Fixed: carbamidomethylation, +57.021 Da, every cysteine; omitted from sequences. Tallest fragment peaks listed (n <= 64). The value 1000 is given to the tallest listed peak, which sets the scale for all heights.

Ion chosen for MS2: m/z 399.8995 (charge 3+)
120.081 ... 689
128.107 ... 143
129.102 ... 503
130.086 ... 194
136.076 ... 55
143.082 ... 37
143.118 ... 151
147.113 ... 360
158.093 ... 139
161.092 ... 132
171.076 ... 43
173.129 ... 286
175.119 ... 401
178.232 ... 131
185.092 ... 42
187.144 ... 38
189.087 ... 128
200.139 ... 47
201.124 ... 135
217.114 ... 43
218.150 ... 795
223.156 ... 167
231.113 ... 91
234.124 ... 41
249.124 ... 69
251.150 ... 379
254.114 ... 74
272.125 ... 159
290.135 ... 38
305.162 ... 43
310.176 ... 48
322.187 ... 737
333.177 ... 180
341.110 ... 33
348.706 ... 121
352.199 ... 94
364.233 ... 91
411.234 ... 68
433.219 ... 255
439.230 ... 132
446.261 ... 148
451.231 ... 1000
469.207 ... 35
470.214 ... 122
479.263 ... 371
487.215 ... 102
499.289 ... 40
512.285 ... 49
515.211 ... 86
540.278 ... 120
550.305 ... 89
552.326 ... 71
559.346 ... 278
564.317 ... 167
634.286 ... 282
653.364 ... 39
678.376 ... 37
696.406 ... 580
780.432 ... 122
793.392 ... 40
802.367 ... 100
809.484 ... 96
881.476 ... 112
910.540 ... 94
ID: VTSTIHLIDAK, probability 99%
Modifications: none
Error: +0.2 ppm
Explained intensity: 41%
Bond coverage: 9 of 10
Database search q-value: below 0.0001
Neutral mass: 1196.677 Da
Assignments: 218.150 y2; 696.406 y6; 129.102 y1-18; 479.263 internal-HLID; 147.113 y1; 173.129 a2; 559.346 y5; 130.086 y1-17; 333.177 y3; 272.125 internal-TST-18; 446.261 y4; 201.124 b2; 439.230 internal-STIH; 348.706 y6^2; 809.484 y7; 910.540 y8; 352.199 internal-TIH; 364.233 internal-IHL; 200.139 y2-18; 499.289 y9^2; 290.135 internal-TST

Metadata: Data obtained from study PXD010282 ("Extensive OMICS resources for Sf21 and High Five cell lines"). The study's record names Spodoptera frugiperda and Trichoplusia ni. Conditions of this sample: strain: High Five; material: cells; extract: tryptic peptides, high pH reversed-phase prefractionated; method: MaxQuant Andromeda peak list, HCD FTMS. The proteins underwent trypsin digestion. Peaks come from MaxQuant's processed lists, in which most multiply charged fragments are given as 1+.